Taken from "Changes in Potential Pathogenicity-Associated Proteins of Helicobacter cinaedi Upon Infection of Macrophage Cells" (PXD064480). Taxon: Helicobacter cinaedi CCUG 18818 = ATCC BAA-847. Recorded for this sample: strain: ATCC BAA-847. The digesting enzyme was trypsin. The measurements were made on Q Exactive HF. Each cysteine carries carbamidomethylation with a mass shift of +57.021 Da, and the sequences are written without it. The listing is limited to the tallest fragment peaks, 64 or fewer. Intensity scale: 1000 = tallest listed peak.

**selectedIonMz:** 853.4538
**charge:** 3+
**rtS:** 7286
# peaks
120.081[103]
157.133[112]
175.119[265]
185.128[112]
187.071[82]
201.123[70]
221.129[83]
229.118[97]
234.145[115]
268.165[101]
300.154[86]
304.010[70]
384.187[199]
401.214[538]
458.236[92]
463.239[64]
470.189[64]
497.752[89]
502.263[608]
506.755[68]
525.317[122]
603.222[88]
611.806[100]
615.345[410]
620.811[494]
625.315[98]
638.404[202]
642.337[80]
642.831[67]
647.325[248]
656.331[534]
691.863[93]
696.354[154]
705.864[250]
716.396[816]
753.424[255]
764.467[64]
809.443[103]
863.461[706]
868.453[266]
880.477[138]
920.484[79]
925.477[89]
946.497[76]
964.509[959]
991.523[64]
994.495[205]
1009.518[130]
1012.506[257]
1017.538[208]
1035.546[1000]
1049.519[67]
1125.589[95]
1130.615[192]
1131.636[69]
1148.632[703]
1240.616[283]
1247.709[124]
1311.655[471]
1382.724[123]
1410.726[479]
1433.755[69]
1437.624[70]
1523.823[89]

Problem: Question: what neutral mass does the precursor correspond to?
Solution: The neutral mass is 2557.340 Da, from (m/z − 1.00728) × 3.

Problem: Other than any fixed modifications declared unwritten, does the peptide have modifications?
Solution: Yes. Mods: deamidation on N8.

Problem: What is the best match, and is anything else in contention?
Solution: TRGPLLDN(+0.98)GSIDAVIATFTITPER - almost certain

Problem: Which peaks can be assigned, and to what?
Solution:
120.081: immonium F
157.133: internal IA-28
175.119: y1
185.128: internal IA
187.071: internal DA
201.123: internal SI
229.118: internal LD
268.165: internal GPL
300.154: internal IDA
384.187: y3-17
401.214: y3
463.239: b9^2
497.752: b10-18^2
502.263: y4
506.755: b10^2
525.317: b5
611.806: b12-18^2
615.345: y5
620.811: b12^2
638.404: b6
647.325: b13-18^2
656.331: b13^2
705.864: b14^2
716.396: y6
753.424: b7
863.461: y7
868.453: b8
925.477: b9
946.497: y8-18
964.509: y8
994.495: b10-18
1012.506: b10
1035.546: y9
1125.589: b11
1130.615: y10-18
1148.632: y10
1240.616: b12
1247.709: y11
1311.655: b13
1382.724: a14
1410.726: b14
1433.755: y13

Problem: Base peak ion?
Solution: m/z 1035.546 is identified as y9, representing the last 9 residues (ATFTITPER), charge 1+.

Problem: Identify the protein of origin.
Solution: Amino acid ABC transporter (HCBAA847_0936, A0AAI8QGW9), residues 91 to 114.